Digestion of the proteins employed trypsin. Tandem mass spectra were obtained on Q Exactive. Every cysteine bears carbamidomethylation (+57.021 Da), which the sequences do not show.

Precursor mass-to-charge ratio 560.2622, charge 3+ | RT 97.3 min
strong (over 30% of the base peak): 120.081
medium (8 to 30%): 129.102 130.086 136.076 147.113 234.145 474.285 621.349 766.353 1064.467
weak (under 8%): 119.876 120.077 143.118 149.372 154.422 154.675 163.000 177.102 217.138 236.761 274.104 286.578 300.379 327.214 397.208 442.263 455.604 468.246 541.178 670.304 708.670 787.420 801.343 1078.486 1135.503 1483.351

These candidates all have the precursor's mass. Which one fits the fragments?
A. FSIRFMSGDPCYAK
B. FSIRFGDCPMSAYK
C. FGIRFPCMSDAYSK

Candidate C. How many b and y ions match? 2 for A, 3 for B and 9 for C.

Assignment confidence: 99%
Matched peaks: y1 = 147.113 | y2 = 234.145 | y3 = 397.208 | y4 = 468.246 | y6 = 670.304 | y7 = 801.343 | y13^2 = 766.353 | b4 = 474.285 | b5 = 621.349 | y1-H2O = 129.102 | y1-NH3 = 130.086 | b9-H2O = 1078.486 | a2 = 177.102 | int SDA = 274.104 | int GIR = 327.214 | imm F = 120.081 | imm Y = 136.076